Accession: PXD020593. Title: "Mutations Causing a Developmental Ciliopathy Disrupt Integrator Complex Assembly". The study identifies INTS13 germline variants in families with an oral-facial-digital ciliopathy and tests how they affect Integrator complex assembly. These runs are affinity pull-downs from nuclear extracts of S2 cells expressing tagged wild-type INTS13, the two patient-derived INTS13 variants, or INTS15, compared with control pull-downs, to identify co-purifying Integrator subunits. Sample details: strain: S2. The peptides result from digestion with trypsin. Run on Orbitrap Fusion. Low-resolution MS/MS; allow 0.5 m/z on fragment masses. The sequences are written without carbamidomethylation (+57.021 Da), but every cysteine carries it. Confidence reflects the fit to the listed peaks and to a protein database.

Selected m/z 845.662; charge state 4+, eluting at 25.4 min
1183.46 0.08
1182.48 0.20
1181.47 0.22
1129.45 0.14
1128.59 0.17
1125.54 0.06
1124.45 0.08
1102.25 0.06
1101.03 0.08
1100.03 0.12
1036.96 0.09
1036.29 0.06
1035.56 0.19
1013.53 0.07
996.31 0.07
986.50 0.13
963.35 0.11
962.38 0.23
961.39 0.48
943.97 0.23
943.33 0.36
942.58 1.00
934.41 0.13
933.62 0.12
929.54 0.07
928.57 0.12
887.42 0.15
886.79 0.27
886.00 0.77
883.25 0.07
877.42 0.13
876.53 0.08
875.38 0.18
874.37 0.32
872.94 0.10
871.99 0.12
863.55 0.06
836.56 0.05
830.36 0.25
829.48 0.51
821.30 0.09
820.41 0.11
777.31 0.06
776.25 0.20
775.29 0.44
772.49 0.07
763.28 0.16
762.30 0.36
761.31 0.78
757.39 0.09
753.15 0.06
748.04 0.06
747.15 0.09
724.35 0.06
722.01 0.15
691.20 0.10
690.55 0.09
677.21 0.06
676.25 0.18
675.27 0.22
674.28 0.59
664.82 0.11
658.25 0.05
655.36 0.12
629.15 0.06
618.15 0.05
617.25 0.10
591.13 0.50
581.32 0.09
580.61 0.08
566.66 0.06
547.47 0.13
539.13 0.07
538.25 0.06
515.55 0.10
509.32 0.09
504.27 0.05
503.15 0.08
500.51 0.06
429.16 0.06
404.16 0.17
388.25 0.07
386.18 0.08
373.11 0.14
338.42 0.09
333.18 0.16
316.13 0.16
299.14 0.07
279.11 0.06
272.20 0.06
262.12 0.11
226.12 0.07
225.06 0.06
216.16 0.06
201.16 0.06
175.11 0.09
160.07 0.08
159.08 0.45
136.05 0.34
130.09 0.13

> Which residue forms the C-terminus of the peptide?
Arginine (R).

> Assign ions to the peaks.
y1 +R = 175.11 | y2 +S = 262.12 | y3 +A = 333.18 | y4 +A = 404.16 | y5 +V = 503.15 | y6 +N = 617.25 | y7 +G = 674.28 | y8 +S = 761.31 | y9 +L = 874.37 | y10 +S = 961.39 | y11 +Y = 1124.45 | y12 +G = 1181.47 | b2 +HS = 225.06 | b5 +QSV = 539.13 | b7 +HV = 775.29 | b7^2+ = 388.25 | b10^2+ +PQC = 580.61 | b12^2+ +PA = 664.82 | b13^2+ +N = 722.01 | b15^2+ +TN = 829.48 | b16^2+ +L = 886.00 | b17^2+ +L = 942.58 | b18^2+ +W = 1035.56 | b19^2+ +E = 1100.03 | b20^2+ +G = 1128.59 | y3-NH3 = 316.13 | y4-H2O = 386.18 | b6-H2O = 658.25 | b7-H2O = 757.39 | b15-H2O^2+ = 820.41 | b17-H2O^2+ = 933.62 | b16^3+ or y12^2+ = 591.13 | imm Y = 136.05 | imm W = 159.08 | y7 isotope = 675.27 | y8 isotope = 762.30 | b7 isotope = 776.25 | y9 isotope = 875.38 | y10 isotope = 962.38 | y11 isotope = 1125.54 | y12 isotope = 1182.48

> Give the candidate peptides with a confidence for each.
HSQSVHVPQCPANTNLLWEGYSLSGNVAASR (very high, 99%)